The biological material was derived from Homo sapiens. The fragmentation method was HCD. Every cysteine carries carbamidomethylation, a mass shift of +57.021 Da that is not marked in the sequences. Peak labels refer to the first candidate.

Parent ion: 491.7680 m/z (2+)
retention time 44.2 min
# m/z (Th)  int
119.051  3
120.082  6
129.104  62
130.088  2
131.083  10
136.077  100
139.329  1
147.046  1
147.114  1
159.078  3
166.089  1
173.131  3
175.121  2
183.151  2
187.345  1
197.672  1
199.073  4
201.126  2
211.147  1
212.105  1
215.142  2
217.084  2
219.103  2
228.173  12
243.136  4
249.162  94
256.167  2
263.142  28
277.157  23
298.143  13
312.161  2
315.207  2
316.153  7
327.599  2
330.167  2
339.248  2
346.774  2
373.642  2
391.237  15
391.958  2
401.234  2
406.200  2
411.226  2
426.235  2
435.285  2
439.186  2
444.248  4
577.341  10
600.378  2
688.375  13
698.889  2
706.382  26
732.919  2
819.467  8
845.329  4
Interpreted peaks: {"136.077": "immonium Y", "249.162": "a(2)", "263.142": "y(2)", "706.382": "y(6)", "277.157": "b(2)", "391.237": "y(3)", "298.143": "ESV-H2O internal", "688.375": "y(6)-H2O", "228.173": "VK internal", "577.341": "y(5)", "819.467": "y(7)", "316.153": "ESV internal", "120.082": "immonium F", "199.073": "ES-H2O internal", "444.248": "ESVK internal", "243.136": "LE internal", "315.207": "SVK internal", "406.200": "b(3)", "330.167": "LES internal", "217.084": "ES internal", "401.234": "y(7)-H2O^2+", "215.142": "LE-CO internal", "312.161": "LES-H2O internal", "166.089": "y(1)"}
Call: YLESVKPF
Chance of being right: 99%
Runners-up: none
Modifications: none
Elemental formula: C48H71N9O13
Calculated mass: 981.5171 Da
Backbone bonds with an ion: 6 of 7
Taxon: Homo sapiens